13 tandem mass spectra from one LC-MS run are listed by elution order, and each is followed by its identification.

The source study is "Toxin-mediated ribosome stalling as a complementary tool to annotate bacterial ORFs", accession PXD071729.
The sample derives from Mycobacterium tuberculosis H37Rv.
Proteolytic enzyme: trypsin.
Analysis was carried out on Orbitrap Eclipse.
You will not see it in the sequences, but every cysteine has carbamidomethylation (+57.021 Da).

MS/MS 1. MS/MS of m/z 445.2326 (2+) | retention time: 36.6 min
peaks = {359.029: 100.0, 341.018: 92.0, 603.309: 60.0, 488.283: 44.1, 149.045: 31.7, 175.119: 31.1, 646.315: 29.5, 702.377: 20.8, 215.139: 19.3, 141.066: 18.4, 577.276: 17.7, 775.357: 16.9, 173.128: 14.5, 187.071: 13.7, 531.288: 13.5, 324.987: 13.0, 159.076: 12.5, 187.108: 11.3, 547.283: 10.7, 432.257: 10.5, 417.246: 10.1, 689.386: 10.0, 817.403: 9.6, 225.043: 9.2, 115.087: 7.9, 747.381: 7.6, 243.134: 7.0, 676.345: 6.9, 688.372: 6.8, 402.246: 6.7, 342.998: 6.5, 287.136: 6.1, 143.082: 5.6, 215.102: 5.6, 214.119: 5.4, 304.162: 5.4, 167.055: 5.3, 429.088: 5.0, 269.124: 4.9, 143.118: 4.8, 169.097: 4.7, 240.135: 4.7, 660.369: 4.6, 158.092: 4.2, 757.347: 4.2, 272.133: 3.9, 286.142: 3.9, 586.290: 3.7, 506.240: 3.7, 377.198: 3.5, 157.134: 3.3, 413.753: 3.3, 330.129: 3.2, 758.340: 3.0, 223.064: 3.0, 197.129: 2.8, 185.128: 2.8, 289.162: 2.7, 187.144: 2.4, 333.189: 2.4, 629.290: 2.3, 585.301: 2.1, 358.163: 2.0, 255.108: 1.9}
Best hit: AAAVAEAMR
Estimated probability: 0.90
Other possibilities: none
Ion assignments: 175.12: y(1) +R; 377.20: y(3) +AM; 506.24: y(4) +E; 577.28: y(5) +A; 676.35: y(6) +V; 747.38: y(7) +A; 143.08: b(2) +AA; 214.12: b(3) +A; 158.09: y(1)-17; 115.09: a(2)
Apparently also in the isolation window: ADVDAIER (2+, m/z 444.73): 187.07: b(2); 286.14: b(3); 304.16: y(2); 417.25: y(3); 488.28: y(4); 603.31: y(5); 702.38: y(6); 817.40: y(7)

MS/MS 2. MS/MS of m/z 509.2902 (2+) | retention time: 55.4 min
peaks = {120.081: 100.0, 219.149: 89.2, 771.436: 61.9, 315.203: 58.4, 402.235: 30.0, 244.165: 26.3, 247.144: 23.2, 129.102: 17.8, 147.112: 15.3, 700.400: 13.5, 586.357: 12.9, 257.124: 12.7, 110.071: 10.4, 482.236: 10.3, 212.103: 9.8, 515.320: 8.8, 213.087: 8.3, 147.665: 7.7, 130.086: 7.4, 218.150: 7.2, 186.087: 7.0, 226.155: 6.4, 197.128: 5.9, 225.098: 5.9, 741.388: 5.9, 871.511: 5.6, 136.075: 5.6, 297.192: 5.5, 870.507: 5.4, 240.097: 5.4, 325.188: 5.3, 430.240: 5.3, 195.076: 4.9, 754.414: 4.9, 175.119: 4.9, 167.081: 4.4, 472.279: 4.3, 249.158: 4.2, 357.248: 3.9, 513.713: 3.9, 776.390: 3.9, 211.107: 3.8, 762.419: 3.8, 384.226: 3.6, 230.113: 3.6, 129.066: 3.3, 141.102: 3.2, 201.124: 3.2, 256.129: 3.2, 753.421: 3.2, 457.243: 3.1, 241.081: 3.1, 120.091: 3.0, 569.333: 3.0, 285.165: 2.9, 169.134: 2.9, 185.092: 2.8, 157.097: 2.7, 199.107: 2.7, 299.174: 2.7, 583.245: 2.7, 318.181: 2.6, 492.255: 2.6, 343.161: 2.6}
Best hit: FVANALSPAK
Estimated probability: 0.99
Other possibilities: none
Ion assignments: 147.11: y(1) +K; 218.15: y(2) +A; 315.20: y(3) +P; 402.24: y(4) +S; 515.32: y(5) +L; 586.36: y(6) +A; 700.40: y(7) +N; 771.44: y(8) +A; 870.51: y(9) +V; 247.14: b(2) +FV; 318.18: b(3) +A; 129.10: y(1)-18; 130.09: y(1)-17; 201.12: y(2)-17; 297.19: y(3)-18; 384.23: y(4)-18; 249.16: y(5)-18^2; 569.33: y(6)-17; 285.17: y(6)-17^2; 753.42: y(8)-18; 754.41: y(8)-17; 219.15: a(2); 157.10: int(SP-28); 167.08: int(SP-18); 185.09: int(SP); 186.09: int(AN); 256.13: int(SPA); 257.12: int(ANA); 299.17: int(NAL); 120.08: Imm-F; 871.51: y(9) 13C

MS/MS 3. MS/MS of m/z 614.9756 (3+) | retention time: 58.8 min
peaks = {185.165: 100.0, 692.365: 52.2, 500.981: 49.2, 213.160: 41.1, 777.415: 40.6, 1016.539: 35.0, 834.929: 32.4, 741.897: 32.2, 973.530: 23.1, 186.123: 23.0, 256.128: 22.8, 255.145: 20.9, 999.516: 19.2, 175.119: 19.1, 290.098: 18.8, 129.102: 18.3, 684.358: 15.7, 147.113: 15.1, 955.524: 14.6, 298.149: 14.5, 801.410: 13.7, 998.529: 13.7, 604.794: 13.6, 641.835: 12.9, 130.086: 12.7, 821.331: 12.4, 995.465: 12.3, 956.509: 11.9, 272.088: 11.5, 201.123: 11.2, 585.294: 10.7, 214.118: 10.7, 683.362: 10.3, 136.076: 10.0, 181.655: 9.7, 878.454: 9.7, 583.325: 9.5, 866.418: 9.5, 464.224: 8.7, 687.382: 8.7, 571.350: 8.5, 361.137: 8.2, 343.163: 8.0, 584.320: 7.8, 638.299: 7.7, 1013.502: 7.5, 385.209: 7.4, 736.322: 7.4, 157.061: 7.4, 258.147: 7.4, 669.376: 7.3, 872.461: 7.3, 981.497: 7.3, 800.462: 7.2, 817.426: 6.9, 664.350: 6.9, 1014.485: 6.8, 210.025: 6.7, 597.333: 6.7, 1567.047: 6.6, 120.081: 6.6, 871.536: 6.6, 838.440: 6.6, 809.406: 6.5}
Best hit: SSDAVTLRPDHSLGMTR
Estimated probability: 0.99
Other possibilities: none
Ion assignments: 175.12: y(1) +R; 464.22: y(4) +GMT; 664.35: y(6) +SL; 801.41: y(7) +H; 1013.50: y(9) +PD; 585.29: y(10)^2 +R; 641.84: y(11)^2 +L; 692.37: y(12)^2 +T; 741.90: y(13)^2 +V; 777.42: y(14)^2 +A; 834.93: y(15)^2 +D; 878.45: y(16)^2 +S; 290.10: b(3) +SSD; 361.14: b(4) +A; 995.47: y(9)-18; 683.36: y(12)-18^2; 157.06: b(2)-18; 272.09: b(3)-18; 258.15: int(SLG)

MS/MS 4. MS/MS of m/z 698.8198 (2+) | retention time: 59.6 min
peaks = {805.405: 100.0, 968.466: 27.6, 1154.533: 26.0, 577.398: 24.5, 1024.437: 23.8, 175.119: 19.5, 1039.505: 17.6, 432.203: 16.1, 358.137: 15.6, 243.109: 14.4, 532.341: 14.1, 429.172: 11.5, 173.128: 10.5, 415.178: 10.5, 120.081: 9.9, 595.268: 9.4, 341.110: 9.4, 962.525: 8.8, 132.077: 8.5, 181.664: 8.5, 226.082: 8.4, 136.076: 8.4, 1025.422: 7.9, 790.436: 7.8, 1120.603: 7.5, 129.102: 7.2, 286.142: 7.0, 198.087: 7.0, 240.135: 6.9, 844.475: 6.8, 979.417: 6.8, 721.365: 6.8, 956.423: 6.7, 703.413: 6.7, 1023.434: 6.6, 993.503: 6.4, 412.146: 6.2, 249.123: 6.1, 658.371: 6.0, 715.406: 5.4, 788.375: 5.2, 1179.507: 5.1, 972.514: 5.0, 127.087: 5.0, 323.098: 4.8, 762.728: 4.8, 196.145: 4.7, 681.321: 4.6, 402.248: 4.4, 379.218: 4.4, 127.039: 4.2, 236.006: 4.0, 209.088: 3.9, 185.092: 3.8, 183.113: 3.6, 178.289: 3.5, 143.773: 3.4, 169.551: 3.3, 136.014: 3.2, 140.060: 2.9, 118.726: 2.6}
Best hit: NQDAYPIYPCR
Estimated probability: 0.99
Other possibilities: none
Ion assignments: 175.12: y(1) +R; 432.20: y(3) +PC; 595.27: y(4) +Y; 805.41: y(6) +PI; 968.47: y(7) +Y; 1039.51: y(8) +A; 1154.53: y(9) +D; 243.11: b(2) +NQ; 358.14: b(3) +D; 429.17: b(4) +A; 415.18: y(3)-17; 788.38: y(6)-17; 226.08: b(2)-17; 341.11: b(3)-17; 412.15: b(4)-17; 136.08: Imm-Y

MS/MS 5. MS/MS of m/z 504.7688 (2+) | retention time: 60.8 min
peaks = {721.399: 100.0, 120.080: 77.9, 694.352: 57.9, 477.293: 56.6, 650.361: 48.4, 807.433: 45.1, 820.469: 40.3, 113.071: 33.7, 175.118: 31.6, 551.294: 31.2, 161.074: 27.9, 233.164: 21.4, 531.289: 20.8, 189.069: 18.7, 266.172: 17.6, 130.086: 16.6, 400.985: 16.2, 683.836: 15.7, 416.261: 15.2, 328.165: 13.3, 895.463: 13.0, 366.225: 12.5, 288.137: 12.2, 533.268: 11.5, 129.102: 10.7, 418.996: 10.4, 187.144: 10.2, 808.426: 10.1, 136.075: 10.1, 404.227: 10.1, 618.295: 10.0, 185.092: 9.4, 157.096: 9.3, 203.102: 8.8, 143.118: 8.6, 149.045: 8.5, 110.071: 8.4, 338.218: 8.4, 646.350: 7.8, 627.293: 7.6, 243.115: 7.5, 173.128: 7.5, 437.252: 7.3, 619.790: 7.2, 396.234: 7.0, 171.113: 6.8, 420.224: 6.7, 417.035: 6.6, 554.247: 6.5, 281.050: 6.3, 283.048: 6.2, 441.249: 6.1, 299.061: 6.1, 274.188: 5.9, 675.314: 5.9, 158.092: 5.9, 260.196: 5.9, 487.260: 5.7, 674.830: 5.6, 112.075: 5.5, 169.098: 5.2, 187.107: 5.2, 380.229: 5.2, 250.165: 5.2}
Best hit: GMVAVNYVR
Estimated probability: 0.99
Other possibilities: none
Ion assignments: 175.12: y(1) +R; 274.19: y(2) +V; 437.25: y(3) +Y; 551.29: y(4) +N; 650.36: y(5) +V; 721.40: y(6) +A; 820.47: y(7) +V; 189.07: b(2) +GM; 288.14: b(3) +V; 158.09: y(1)-17; 420.22: y(3)-17; 161.07: a(2); 136.08: Imm-Y

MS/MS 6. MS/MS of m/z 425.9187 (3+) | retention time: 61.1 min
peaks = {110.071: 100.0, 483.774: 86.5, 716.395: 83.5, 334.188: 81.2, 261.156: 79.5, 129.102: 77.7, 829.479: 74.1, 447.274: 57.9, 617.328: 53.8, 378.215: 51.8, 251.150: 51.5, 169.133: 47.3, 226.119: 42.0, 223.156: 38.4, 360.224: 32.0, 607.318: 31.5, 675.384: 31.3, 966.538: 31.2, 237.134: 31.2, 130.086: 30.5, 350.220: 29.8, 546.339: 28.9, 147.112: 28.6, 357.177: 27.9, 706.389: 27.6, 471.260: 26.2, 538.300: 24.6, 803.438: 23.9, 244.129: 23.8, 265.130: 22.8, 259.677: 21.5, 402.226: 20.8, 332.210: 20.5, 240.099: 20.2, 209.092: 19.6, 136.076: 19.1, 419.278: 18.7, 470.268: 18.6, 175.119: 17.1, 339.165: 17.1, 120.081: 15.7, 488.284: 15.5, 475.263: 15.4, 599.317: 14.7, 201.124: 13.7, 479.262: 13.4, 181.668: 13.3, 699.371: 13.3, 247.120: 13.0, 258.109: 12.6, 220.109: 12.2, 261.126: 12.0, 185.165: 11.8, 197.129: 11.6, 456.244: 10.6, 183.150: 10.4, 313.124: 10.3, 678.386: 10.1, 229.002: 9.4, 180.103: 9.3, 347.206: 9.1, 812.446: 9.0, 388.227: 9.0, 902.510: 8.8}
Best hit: LPVHLVEQVNK
Estimated probability: 0.99
Other possibilities: none
Ion assignments: 147.11: y(1) +K; 261.16: y(2) +N; 360.22: y(3) +V; 488.28: y(4) +Q; 617.33: y(5) +E; 716.40: y(6) +V; 829.48: y(7) +L; 966.54: y(8) +H; 483.77: y(8)^2; 388.23: y(10)^3 +PV; 447.27: b(4); 129.10: y(1)-18; 130.09: y(1)-17; 244.13: y(2)-17; 471.26: y(4)-17; 599.32: y(5)-18; 699.37: y(6)-17; 812.45: y(7)-17; 475.26: y(8)-17^2; 183.15: a(2); 419.28: a(4); 169.13: int(PV-28); 197.13: int(PV); 223.16: int(HL-28); 237.13: int(VH); 240.10: int(EQ-18); 251.15: int(HL); 258.11: int(EQ); 334.19: int(PVH); 339.17: int(VEQ-18); 350.22: int(VHL); 357.18: int(VEQ); 456.24: int(VEQV); 479.26: int(HLVE); 546.34: int(PVHLV); 675.38: int(PVHLVE); 110.07: Imm-H

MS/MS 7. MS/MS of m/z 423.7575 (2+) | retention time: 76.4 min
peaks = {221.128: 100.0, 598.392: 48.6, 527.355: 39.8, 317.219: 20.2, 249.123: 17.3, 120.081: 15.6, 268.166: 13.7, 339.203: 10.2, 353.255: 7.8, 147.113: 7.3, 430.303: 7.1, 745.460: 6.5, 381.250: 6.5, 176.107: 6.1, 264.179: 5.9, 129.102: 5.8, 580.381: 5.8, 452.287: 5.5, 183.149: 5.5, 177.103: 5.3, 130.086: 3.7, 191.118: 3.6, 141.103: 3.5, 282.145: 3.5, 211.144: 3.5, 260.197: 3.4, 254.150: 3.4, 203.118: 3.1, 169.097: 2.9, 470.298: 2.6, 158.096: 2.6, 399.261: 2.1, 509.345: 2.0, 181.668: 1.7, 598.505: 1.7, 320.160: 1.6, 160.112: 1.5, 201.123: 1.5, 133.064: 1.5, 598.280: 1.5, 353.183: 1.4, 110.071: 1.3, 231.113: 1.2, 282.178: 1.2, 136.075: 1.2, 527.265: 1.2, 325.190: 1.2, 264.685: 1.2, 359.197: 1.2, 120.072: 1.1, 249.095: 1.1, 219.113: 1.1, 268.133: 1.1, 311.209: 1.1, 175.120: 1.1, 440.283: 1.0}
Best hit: TFAPLGLK
Estimated probability: 0.99
Other possibilities: none
Ion assignments: 147.11: y(1) +K; 260.20: y(2) +L; 317.22: y(3) +G; 430.30: y(4) +L; 527.36: y(5) +P; 264.18: y(5)^2; 598.39: y(6) +A; 745.46: y(7) +F; 249.12: b(2) +TF; 320.16: b(3) +A; 129.10: y(1)-18; 130.09: y(1)-17; 231.11: b(2)-18; 221.13: a(2); 141.10: int(AP-28); 169.10: int(AP); 183.15: int(PL-28); 191.12: int(FA-28); 211.14: int(PL); 219.11: int(FA); 268.17: int(PLG); 339.20: int(APLG); 381.25: int(PLGL); 120.08: Imm-F

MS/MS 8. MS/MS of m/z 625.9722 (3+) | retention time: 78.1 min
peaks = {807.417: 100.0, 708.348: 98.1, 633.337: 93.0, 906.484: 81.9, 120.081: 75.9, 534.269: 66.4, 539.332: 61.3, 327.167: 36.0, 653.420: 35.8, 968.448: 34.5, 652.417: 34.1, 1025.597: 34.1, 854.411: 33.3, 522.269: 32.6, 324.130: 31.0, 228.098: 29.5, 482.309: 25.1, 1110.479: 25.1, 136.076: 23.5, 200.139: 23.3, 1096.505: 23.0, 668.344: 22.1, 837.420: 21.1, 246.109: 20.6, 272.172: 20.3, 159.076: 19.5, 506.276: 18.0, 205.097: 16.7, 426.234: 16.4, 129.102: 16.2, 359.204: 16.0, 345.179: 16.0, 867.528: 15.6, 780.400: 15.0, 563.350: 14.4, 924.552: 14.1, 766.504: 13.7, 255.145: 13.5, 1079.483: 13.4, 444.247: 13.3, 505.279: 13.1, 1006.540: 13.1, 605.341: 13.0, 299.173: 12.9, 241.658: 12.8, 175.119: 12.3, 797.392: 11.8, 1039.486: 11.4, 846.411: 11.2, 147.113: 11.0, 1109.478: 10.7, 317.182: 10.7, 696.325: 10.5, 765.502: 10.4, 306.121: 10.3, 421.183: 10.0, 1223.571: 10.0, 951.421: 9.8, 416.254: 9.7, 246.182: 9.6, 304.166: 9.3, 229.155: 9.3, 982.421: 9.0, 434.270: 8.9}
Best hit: HGEPIVFGANGEYCVVK
Estimated probability: 0.99
Other possibilities: none
Ion assignments: 147.11: y(1) +K; 246.18: y(2) +V; 505.28: y(4) +CV; 668.34: y(5) +Y; 797.39: y(6) +E; 854.41: y(7) +G; 968.45: y(8) +N; 1039.49: y(9) +A; 1096.51: y(10) +G; 324.13: b(3) +HGE; 421.18: b(4) +P; 534.27: b(5) +I; 633.34: b(6) +V; 780.40: b(7) +F; 837.42: b(8) +G; 129.10: y(1)-18; 229.16: y(2)-17; 951.42: y(8)-17; 1079.48: y(10)-17; 306.12: b(3)-18; 506.28: a(5); 605.34: a(6); 304.17: int(VFG); 120.08: Imm-F; 136.08: Imm-Y
Apparently also in the isolation window: TGSVVVWYSPR (2+, m/z 625.83): 159.08: b(2); 175.12: y(1); 246.11: b(3); 272.17: y(2); 345.18: b(4); 359.20: y(3); 444.25: b(5); 522.27: y(4); 708.35: y(5); 807.42: y(6); 906.48: y(7)

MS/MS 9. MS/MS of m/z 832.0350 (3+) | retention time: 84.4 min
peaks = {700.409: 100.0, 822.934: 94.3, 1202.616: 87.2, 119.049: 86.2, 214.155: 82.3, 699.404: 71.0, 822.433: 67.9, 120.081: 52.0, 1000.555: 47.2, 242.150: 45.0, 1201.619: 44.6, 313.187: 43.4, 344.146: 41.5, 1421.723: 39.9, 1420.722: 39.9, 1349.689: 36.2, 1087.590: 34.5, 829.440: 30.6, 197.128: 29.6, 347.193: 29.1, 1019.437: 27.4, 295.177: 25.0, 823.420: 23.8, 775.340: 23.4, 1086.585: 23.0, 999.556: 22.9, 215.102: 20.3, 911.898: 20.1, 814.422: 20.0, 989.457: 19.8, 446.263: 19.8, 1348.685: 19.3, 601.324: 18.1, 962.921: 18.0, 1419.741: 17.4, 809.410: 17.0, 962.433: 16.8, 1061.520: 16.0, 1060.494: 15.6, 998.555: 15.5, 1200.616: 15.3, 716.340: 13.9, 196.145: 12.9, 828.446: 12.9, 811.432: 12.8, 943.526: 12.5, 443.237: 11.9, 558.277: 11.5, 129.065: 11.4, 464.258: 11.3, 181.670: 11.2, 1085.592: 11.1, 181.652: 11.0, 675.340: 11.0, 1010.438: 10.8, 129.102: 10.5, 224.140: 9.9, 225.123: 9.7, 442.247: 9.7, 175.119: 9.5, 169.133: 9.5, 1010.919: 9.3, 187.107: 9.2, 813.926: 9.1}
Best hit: VDEINTCISCNQACLDHAFAR
Estimated probability: 0.99
Other possibilities: none
Ion assignments: 175.12: y(1) +R; 464.26: y(4) +AFA; 601.32: y(5) +H; 716.34: y(6) +D; 829.44: y(7) +L; 989.46: y(8) +C; 1060.49: y(9) +A; 775.34: y(13)^2; 911.90: y(15)^2 +CI; 962.43: y(16)^2 +T; 1019.44: y(17)^2 +N; 215.10: b(2) +VD; 344.15: b(3) +E; 811.43: y(7)-18; 1010.44: y(17)-18^2; 1010.92: y(17)-17^2; 187.11: a(2); 120.08: Imm-F

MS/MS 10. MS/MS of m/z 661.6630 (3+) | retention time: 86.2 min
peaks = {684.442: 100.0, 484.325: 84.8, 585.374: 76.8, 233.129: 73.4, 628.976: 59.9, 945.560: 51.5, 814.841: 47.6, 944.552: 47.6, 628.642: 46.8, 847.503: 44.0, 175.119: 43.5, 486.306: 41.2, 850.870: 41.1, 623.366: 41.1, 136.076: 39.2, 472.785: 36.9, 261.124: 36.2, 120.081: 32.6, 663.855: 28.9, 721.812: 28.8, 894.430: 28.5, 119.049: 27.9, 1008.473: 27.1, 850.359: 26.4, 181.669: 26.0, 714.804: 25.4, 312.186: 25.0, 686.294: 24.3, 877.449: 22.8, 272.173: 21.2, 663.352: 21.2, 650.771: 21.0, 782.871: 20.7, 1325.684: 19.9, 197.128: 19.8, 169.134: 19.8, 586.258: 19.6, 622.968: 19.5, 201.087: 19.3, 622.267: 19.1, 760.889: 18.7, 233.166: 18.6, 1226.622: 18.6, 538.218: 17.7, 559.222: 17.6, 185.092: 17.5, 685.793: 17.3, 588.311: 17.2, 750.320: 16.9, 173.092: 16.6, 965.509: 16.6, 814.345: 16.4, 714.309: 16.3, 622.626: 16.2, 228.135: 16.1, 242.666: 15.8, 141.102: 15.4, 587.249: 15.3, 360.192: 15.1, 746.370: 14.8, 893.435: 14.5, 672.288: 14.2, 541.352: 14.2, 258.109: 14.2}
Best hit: VPSDCVVNFDNIHTLPR
Estimated probability: 0.99
Other possibilities: none
Ion assignments: 175.12: y(1) +R; 272.17: y(2) +P; 486.31: y(4) +TL; 623.37: y(5) +H; 312.19: y(5)^2; 965.51: y(8) +DNI; 1226.62: y(10) +NF; 1325.68: y(11) +V; 663.35: y(11)^2; 628.64: y(16)^3; 197.13: b(2) +VP; 559.22: b(5) +SDC; 169.13: a(2); 120.08: Imm-F; 628.98: y(16)^3 13C; 663.86: y(11)^2 13C

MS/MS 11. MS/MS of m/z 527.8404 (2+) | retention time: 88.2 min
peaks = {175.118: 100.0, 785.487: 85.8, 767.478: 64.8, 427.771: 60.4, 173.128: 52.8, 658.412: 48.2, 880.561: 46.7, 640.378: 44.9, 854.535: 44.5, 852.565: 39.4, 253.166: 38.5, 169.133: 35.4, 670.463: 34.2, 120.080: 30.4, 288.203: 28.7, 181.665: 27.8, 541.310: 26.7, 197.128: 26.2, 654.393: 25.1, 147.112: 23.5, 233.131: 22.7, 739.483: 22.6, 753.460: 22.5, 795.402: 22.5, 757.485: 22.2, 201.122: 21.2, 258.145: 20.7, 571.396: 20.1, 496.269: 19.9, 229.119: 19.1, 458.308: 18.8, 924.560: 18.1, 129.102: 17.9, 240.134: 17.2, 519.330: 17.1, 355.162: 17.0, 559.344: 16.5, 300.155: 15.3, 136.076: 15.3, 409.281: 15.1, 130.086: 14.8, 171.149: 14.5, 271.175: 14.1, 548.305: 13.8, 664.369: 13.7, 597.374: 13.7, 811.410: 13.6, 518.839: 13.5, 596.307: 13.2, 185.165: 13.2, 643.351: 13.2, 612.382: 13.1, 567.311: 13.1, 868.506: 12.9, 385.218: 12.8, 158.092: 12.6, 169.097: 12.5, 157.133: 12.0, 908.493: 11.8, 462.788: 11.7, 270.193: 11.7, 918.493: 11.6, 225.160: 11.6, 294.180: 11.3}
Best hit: LRDVLGLLR
Estimated probability: 0.99
Other possibilities: none
Ion assignments: 175.12: y(1) +R; 288.20: y(2) +L; 458.31: y(4) +GL; 571.40: y(5) +L; 670.46: y(6) +V; 785.49: y(7) +D; 270.19: b(2) +LR; 385.22: b(3) +D; 597.37: b(5) +VL; 654.39: b(6) +G; 767.48: b(7) +L; 880.56: b(8) +L; 158.09: y(1)-17; 271.18: y(2)-17; 924.56: y(8)-17; 462.79: y(8)-17^2; 253.17: b(2)-17; 739.48: a(7); 852.57: a(8); 518.84: p-18^2; 519.33: p-17^2
Apparently also in the isolation window: SLPVVLIADK (2+, m/z 527.83): 147.11: y(1); 201.12: b(2); 559.34: y(5); 658.41: y(6); 757.49: y(7); 854.54: y(8)

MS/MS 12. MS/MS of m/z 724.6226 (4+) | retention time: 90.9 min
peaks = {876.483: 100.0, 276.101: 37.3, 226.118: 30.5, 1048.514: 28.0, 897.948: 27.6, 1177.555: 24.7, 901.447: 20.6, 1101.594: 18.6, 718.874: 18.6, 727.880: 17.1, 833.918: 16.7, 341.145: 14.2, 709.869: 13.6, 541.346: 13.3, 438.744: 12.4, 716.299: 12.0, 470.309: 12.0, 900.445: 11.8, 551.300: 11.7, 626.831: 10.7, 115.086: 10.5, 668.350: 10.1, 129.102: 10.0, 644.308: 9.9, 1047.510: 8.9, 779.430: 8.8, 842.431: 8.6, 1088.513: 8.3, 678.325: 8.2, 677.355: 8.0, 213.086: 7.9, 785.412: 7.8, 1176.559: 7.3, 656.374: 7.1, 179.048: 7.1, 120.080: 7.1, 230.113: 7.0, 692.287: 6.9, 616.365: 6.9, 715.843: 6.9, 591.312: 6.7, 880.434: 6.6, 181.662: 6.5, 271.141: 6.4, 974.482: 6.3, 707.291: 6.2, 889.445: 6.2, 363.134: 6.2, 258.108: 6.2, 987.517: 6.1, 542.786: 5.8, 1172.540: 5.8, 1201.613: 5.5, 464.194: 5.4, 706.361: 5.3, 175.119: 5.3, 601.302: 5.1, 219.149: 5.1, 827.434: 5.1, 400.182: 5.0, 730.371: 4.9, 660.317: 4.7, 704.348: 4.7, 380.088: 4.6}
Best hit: KTSVLDTVEHAATTPDQPQPYGELGLK
Estimated probability: 0.90
Other possibilities: none
Ion assignments: 616.37: y(6); 779.43: y(7) +Y; 876.48: y(8) +P; 438.74: y(8)^2; 1101.59: y(10) +PQ; 551.30: y(10)^2; 889.45: y(25)^3; 591.31: b(11)^2; 626.83: b(12)^2 +A; 677.36: b(13)^2 +T; 727.88: b(14)^2 +T; 833.92: b(16)^2 +PD; 897.95: b(17)^2 +Q; 706.36: b(20)^3 +PQP; 129.10: y(1)-18; 987.52: y(9)-17; 542.79: y(10)-17^2; 668.35: b(13)-18^2; 718.87: b(14)-18^2; 341.15: int(PDQ)

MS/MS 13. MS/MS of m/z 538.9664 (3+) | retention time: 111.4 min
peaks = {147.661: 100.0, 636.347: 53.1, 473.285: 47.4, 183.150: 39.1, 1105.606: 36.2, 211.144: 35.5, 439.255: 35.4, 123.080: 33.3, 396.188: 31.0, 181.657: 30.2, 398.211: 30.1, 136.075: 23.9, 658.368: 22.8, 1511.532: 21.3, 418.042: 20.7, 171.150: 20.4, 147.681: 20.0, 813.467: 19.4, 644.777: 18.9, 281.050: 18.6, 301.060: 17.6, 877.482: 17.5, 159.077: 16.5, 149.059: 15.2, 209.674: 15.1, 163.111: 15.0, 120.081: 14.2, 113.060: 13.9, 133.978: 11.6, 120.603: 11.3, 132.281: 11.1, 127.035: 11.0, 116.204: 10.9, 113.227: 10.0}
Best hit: DAIPLLDQLYGGALR
Estimated probability: 0.90
Other possibilities: none
Ion assignments: 473.29: y(5); 636.35: y(6) +Y; 877.48: y(8) +QL; 439.26: y(8)^2; 1105.61: y(10) +LD; 658.37: y(12)^2 +PL; 159.08: a(2); 136.08: Imm-Y